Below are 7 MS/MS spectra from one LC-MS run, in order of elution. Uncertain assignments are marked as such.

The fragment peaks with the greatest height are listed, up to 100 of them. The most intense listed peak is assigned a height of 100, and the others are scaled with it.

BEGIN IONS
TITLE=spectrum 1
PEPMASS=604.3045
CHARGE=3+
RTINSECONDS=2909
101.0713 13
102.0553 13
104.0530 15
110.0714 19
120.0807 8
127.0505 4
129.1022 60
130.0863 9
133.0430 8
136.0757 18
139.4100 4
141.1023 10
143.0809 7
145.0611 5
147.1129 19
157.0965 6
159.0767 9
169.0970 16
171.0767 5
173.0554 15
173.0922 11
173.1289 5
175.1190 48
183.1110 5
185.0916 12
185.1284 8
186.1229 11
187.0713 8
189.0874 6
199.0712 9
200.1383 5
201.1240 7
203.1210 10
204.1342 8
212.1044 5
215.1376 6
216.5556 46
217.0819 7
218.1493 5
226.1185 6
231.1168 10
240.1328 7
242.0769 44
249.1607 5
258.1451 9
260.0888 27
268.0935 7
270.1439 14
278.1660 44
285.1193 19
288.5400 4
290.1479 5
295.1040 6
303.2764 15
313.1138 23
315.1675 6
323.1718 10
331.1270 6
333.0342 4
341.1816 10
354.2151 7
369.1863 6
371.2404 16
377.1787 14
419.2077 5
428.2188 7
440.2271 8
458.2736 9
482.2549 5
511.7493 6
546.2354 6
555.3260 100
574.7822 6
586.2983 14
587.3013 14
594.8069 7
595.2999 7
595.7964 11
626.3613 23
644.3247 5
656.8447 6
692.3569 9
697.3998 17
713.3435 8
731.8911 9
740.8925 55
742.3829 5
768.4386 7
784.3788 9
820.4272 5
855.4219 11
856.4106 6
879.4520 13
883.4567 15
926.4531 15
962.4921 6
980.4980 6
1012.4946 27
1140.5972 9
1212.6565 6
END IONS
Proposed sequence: GDSAPATAKEN[+0.9840]AAAPSPVR, secure
Mods: deamidation on N11
Precursor error: +3.3 ppm
Taxon: Homo sapiens
Precursor neutral mass: 1809.892 Da
Residues whose order the peaks leave open: G1-D2, T7-A8, P17-V18
Annotation: 175.1190 y1 | 371.2404 y3 | 186.1229 y3^2+ | 458.2736 y4 | 555.3260 y5 | 278.1660 y5^2+ | 626.3613 y6 | 697.3998 y7 | 768.4386 y8 | 883.4567 y9 | 1012.4946 y10 | 1140.5972 y11 | 656.8447 y13^2+ | 692.3569 y14^2+ | 740.8925 y15^2+ | 173.0554 b2 | 260.0888 b3 | 331.1270 b4 | 354.2151 y3-17 | 731.8911 y15-18^2+ | 242.0769 b3-18 | 313.1138 b4-18 | 145.0611 a2 | 141.1023 internal AP-28 | 143.0809 internal AA | 157.0965 internal PS-28 | 159.0767 internal SA | 169.0970 internal AP | 173.0922 internal AT | 185.0916 internal PS | 187.0713 internal N[+0.9840]A | 200.1383 internal AK | 240.1328 internal APA | 258.1451 internal KE | 270.1439 internal PAT | 341.1816 internal APAT | 102.0553 immonium E

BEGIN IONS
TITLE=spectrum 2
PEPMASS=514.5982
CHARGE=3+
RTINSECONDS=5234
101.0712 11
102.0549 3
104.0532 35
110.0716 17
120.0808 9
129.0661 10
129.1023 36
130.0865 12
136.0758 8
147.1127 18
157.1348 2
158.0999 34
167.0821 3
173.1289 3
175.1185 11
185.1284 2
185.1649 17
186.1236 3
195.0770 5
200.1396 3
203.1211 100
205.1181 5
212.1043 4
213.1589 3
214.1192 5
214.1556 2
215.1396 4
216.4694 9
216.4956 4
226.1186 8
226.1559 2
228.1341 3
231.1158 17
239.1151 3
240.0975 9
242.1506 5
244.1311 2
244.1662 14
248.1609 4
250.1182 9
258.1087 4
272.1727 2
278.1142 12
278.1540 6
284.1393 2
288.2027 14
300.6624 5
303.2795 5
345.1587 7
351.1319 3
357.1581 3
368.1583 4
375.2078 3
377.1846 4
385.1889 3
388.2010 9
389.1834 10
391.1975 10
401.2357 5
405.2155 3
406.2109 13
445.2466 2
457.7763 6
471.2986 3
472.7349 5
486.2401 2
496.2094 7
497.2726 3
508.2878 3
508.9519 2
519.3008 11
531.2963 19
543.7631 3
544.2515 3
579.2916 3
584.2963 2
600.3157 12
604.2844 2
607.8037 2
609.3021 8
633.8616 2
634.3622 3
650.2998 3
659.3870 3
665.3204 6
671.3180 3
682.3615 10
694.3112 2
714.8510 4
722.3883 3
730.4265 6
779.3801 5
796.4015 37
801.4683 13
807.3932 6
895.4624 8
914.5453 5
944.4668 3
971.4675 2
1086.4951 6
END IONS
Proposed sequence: IVDKDFSHPQMPK, secure
Mods: none
Precursor error: +1.3 ppm
Taxon: Homo sapiens
Precursor neutral mass: 1540.773 Da
Residues whose order the peaks leave open: F6-H8, P9-Q10
Annotation: 147.1127 y1 | 244.1662 y2 | 375.2078 y3 | 600.3157 y5 | 300.6624 y5^2+ | 971.4675 y8 | 486.2401 y8^2+ | 1086.4951 y9 | 543.7631 y9^2+ | 607.8037 y10^2+ | 665.3204 y11^2+ | 714.8510 y12^2+ | 213.1589 b2 | 584.2963 b10^2+ | 129.1023 y1-18 | 130.0865 y1-17 | 226.1559 y2-18 | 807.3932 y7-17 | 185.1649 a2 | 357.1581 internal PQM | 391.1975 internal KDF | 101.0712 immonium Q | 104.0532 immonium M | 110.0716 immonium H | 120.0808 immonium F

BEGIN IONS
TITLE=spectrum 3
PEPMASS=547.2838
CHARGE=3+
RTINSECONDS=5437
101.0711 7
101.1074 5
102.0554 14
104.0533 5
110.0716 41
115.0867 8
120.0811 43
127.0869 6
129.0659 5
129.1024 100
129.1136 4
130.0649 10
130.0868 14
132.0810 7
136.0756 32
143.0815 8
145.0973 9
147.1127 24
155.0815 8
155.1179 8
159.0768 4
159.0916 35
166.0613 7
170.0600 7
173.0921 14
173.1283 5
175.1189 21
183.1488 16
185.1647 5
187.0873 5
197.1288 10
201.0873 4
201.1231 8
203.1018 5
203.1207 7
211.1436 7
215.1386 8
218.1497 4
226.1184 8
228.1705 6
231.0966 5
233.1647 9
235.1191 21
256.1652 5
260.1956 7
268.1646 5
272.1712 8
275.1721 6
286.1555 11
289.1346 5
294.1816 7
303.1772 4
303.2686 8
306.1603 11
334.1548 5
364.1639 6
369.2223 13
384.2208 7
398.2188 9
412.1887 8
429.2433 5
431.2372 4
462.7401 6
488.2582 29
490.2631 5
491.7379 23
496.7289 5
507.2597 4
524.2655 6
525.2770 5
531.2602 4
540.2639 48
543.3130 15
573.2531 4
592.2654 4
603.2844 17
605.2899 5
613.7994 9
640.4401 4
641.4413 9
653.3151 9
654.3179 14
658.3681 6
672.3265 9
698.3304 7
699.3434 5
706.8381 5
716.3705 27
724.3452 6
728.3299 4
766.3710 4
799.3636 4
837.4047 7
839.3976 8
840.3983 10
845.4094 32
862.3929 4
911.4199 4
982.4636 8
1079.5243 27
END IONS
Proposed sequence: KVWFPHELDGQGAR, secure
Mods: none
Precursor error: +1.8 ppm
Taxon: Homo sapiens
Precursor neutral mass: 1638.830 Da
Residues whose order the peaks leave open: K1-V2, G12-A13
Annotation: 175.1189 y1 | 303.1772 y3 | 431.2372 y4 | 488.2582 y5 | 603.2844 y6 | 716.3705 y7 | 845.4094 y8 | 982.4636 y9 | 491.7379 y9^2+ | 1079.5243 y10 | 540.2639 y10^2+ | 613.7994 y11^2+ | 706.8381 y12^2+ | 228.1705 b2 | 658.3681 b5 | 398.2188 b6^2+ | 462.7401 b7^2+ | 699.3434 y7-17 | 531.2602 y10-18^2+ | 605.2899 y11-17^2+ | 698.3304 y12-17^2+ | 211.1436 b2-17 | 543.3130 b4-18 | 101.1074 a1 | 129.0659 internal GA | 235.1191 internal PH | 286.1555 internal VW | 306.1603 internal WF-28 | 334.1548 internal WF | 364.1639 internal PHE | 101.0711 immonium Q | 102.0554 immonium E | 110.0716 immonium H | 120.0811 immonium F | 129.1136 immonium R | 159.0916 immonium W

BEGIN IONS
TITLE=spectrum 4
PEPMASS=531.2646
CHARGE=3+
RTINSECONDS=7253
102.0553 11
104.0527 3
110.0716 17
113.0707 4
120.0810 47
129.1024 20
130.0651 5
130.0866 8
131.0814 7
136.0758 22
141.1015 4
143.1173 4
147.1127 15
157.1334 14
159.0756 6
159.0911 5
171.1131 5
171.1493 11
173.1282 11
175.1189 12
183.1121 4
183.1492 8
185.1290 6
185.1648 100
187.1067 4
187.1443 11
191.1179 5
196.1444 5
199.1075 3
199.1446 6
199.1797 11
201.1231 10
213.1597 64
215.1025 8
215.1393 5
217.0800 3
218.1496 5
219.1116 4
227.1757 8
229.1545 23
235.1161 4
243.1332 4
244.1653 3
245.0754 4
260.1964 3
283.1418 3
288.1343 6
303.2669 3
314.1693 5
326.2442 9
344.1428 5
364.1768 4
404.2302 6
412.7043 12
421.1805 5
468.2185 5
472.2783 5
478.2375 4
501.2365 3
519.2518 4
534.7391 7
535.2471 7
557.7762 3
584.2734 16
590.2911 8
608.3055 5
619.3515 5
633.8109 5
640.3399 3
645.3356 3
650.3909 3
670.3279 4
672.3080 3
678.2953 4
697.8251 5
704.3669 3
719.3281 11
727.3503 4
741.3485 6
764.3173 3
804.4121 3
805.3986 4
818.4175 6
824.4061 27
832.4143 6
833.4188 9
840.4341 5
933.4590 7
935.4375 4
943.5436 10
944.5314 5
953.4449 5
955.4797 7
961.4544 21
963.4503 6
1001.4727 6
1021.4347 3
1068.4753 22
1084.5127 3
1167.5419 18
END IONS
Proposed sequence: GTFATLSELHC[+57.0215]DKL, favoured
Precursor neutral mass: 1590.772 Da
Annotation: 260.1964 y2 | 535.2471 y4 | 672.3080 y5 | 1001.4727 y8 | 501.2365 y8^2+ | 557.7762 y9^2+ | 608.3055 y10^2+ | 159.0756 b2 | 478.2375 b5 | 288.1343 b3-18 | 131.0814 a2 | 102.0553 immonium E | 110.0716 immonium H | 120.0810 immonium F

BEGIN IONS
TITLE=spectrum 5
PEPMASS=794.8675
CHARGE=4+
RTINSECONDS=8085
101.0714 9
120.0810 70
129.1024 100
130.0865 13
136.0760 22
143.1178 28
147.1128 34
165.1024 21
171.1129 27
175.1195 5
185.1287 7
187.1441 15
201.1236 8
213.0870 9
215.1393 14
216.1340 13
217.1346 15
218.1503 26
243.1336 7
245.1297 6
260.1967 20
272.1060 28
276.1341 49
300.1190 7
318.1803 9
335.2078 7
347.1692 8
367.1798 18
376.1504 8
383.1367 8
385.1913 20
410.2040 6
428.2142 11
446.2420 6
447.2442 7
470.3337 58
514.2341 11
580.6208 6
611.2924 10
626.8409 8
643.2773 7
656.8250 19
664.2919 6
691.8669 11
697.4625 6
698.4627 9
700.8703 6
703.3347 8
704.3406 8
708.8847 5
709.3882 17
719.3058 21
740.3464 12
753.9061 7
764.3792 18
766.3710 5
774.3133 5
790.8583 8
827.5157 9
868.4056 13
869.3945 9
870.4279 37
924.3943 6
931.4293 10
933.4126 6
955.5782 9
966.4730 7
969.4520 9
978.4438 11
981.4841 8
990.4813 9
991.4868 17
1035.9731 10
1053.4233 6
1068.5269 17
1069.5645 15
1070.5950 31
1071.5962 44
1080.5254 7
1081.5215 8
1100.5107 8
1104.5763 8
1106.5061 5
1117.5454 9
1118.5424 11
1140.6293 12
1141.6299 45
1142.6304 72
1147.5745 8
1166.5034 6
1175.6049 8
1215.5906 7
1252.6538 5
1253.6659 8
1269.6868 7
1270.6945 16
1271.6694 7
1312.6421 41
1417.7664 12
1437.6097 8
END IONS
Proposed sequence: C[+39.9949]KLEEMGFKDTDPDSKPFSLQETYEAK, favoured
Precursor neutral mass: 3175.441 Da
Annotation: 147.1128 y1 | 218.1503 y2 | 740.3464 y6 | 868.4056 y7 | 981.4841 y8 | 1068.5269 y9 | 1215.5906 y10 | 1312.6421 y11 | 656.8250 y11^2+ | 764.3792 y13^2+ | 870.4279 y15^2+ | 580.6208 y15^3+ | 1035.9731 y18^2+ | 931.4293 y24^3+ | 272.1060 b2 | 385.1913 b3 | 514.2341 b4 | 643.2773 b5 | 774.3133 b6 | 1106.5061 b9 | 1437.6097 b12 | 719.3058 b12^2+ | 129.1024 y1-18 | 130.0865 y1-17 | 201.1236 y2-17 | 969.4520 y17-18^2+ | 367.1798 b3-18 | 924.3943 b16-17^2+ | 300.1190 internal PDS | 428.2142 internal PDSK | 101.0714 immonium Q | 120.0810 immonium F | 136.0760 immonium Y

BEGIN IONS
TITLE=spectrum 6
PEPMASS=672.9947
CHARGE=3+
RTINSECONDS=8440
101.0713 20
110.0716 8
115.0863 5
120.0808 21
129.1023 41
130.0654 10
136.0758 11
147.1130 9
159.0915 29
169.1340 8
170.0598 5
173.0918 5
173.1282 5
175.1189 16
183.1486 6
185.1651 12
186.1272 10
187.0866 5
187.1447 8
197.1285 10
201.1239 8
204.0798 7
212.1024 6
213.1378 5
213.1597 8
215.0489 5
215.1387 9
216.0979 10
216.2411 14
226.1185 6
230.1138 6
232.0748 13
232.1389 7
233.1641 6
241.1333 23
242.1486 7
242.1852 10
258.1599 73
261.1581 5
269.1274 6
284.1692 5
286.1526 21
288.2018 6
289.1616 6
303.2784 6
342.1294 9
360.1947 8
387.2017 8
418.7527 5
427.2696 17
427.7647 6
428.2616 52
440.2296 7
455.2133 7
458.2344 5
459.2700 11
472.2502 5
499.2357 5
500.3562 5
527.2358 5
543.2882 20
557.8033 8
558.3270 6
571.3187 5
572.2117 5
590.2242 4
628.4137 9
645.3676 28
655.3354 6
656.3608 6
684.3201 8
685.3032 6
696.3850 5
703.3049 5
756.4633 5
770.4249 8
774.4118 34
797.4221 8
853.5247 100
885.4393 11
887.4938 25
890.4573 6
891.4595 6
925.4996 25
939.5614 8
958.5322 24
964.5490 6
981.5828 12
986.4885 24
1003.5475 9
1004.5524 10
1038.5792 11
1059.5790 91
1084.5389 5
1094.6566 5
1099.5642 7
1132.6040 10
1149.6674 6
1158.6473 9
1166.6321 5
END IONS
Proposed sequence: AC[+57.0215]ADATLSQITN[+0.9840]NIDPVGR, probable or AC[+57.0215]ADATLSQITNN[+0.9840]IDPVGR, outside chance
Mods: carbamidomethylation on C2 and deamidation on N12
Precursor error: +2.0 ppm
Taxon: Homo sapiens
Precursor neutral mass: 2015.962 Da
Residues whose order the peaks leave open: A1-C2, A3-T6, S8-Q9, N13-I14, P16-V17
Annotation for the first candidate: 175.1189 y1 | 232.1389 y2 | 428.2616 y4 | 543.2882 y5 | 770.4249 y7 | 885.4393 y8 | 986.4885 y9 | 1099.5642 y10 | 232.0748 b2 | 590.2242 b6 | 703.3049 b7 | 572.2117 b6-18 | 685.3032 b7-18 | 204.0798 a2 | 101.0713 immonium Q

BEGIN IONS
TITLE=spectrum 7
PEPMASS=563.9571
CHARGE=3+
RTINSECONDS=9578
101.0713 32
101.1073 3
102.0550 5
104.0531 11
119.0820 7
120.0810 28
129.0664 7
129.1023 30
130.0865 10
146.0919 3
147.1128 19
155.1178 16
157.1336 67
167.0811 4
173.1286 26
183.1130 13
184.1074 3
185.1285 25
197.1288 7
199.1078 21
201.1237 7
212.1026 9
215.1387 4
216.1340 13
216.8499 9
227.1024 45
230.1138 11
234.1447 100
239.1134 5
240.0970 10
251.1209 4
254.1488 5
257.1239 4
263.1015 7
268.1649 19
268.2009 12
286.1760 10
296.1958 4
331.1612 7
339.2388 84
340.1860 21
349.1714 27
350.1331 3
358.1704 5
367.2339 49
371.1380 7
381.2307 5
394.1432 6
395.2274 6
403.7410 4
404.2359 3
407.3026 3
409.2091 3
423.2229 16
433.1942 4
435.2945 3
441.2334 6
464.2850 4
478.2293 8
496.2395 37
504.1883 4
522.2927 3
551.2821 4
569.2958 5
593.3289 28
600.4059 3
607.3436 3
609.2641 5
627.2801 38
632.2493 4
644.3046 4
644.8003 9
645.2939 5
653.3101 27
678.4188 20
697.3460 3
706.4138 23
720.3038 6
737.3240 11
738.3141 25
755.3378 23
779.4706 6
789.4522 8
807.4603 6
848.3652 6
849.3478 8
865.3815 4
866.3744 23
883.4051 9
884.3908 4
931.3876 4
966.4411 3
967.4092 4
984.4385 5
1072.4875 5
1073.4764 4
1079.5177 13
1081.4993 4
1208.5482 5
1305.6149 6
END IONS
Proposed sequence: ALTVPE[-18.0106]LTQQMFDSK, favoured
Precursor neutral mass: 1688.849 Da
Annotation: 147.1128 y1 | 234.1447 y2 | 349.1714 y3 | 496.2395 y4 | 627.2801 y5 | 755.3378 y6 | 883.4051 y7 | 984.4385 y8 | 1305.6149 y11 | 653.3101 y11^2+ | 185.1285 b2 | 286.1760 b3 | 593.3289 b6 | 706.4138 b7 | 807.4603 b8 | 129.1023 y1-18 | 130.0865 y1-17 | 216.1340 y2-18 | 331.1612 y3-18 | 478.2293 y4-18 | 609.2641 y5-18 | 737.3240 y6-18 | 738.3141 y6-17 | 865.3815 y7-18 | 866.3744 y7-17 | 433.1942 y7-18^2+ | 966.4411 y8-18 | 967.4092 y8-17 | 1079.5177 y9-18 | 644.3046 y11-18^2+ | 644.8003 y11-17^2+ | 268.1649 b3-18 | 367.2339 b4-18 | 464.2850 b5-18 | 789.4522 b8-18 | 157.1336 a2 | 678.4188 a7 | 779.4706 a8 | 173.1286 internal TV-28 | 183.1130 internal TV-18 | 197.1288 internal VP | 201.1237 internal TV | 212.1026 internal TQ-18 | 215.1387 internal LT | 230.1138 internal TQ | 257.1239 internal QQ | 263.1015 internal FD | 350.1331 internal FDS | 358.1704 internal TQQ | 394.1432 internal MFD | 409.2091 internal TVPE[-18.0106] | 423.2229 internal PE[-18.0106]LT | 551.2821 internal PE[-18.0106]LTQ | 101.0713 immonium Q | 101.1073 immonium K | 104.0531 immonium M | 120.0810 immonium F

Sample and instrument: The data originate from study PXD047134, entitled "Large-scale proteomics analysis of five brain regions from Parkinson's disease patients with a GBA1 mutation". The sample comes from Homo sapiens. Conditions of this sample: material: brain tissue; clinical group: idiopathic Parkinson's disease. Digestion enzyme: trypsin. Which instrument and fragmentation? Q Exactive HF and HCD.